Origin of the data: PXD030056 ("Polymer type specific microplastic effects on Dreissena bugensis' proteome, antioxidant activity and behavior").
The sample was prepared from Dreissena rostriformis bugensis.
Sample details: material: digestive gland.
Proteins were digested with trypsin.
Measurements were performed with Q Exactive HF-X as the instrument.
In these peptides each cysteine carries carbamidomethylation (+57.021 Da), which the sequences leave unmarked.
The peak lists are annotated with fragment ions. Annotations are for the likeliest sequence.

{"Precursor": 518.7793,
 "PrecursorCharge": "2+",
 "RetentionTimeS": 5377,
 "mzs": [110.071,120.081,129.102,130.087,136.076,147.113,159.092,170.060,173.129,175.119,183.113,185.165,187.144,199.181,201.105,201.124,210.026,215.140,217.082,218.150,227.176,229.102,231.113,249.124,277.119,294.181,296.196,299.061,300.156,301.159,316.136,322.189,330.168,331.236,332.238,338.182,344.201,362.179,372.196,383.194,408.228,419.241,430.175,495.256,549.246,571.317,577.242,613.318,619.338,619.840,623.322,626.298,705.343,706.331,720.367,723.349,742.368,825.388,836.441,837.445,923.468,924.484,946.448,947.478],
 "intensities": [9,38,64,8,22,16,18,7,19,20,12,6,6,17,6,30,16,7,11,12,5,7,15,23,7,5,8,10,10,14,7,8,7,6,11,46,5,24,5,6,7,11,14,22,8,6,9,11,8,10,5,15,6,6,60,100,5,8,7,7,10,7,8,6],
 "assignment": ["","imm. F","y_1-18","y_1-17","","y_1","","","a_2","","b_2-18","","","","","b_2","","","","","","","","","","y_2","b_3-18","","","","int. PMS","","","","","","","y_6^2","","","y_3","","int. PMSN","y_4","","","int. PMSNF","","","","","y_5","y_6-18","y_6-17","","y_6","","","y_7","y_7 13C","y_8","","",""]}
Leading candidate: ISIPMSNFK
Probability: 0.99
Mods: none
Formula: C47H77N11O13S
Calculated mass: 1035.5423 Da
Precursor mass error: +1.7 ppm
Bonds covered: 8 of 8
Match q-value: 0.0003
Measured neutral mass: 1035.544 Da
Order not shown by the fragments: none